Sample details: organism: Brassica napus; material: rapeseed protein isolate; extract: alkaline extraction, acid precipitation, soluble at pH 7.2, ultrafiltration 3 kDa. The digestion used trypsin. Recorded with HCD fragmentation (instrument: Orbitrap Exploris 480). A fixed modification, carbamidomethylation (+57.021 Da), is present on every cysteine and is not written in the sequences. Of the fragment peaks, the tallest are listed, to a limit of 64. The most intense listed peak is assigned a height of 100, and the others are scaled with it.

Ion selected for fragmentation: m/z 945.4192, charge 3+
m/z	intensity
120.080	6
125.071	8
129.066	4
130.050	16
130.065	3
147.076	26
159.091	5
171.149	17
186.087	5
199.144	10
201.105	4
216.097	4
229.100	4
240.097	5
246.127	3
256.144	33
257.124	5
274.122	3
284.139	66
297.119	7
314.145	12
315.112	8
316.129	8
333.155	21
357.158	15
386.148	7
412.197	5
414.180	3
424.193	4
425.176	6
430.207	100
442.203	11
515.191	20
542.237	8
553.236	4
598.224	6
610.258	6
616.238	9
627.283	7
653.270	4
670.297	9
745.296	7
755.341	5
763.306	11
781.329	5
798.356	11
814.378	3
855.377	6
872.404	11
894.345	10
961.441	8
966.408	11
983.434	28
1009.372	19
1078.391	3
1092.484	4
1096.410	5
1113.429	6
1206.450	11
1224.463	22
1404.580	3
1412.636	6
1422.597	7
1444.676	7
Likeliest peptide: VVPGCAETFMDSQPMQGQQQGQPWQ
Confidence in the match: 0.90
Modifications: only the fixed ones
Molecular formula: C120H180N34O40S3
Neutral mass: 2833.236 Da
Annotation: 120.08: imm(F), 129.07: y1-H2O, 130.05: y1-NH3, 147.08: y1, 159.09: imm(W), 171.15: a2, 199.14: b2, 314.15: int. QGQ, 315.11: int. PGC, 316.13: y2-NH3, 333.16: y2, 357.16: int. QPM, 386.15: int. PGCA, 412.20: y3-H2O, 414.18: int. VPGC, 430.21: y3, 442.20: int. QGQQ, 515.19: int. PGCAE, 542.24: int. PMQGQ, 616.24: int. PGCAET, 670.30: int. PMQGQQ, 814.38: b8, 961.44: b9, 1092.48: b10, 1404.58: b13-H2O, 1412.64: y12, 1422.60: b13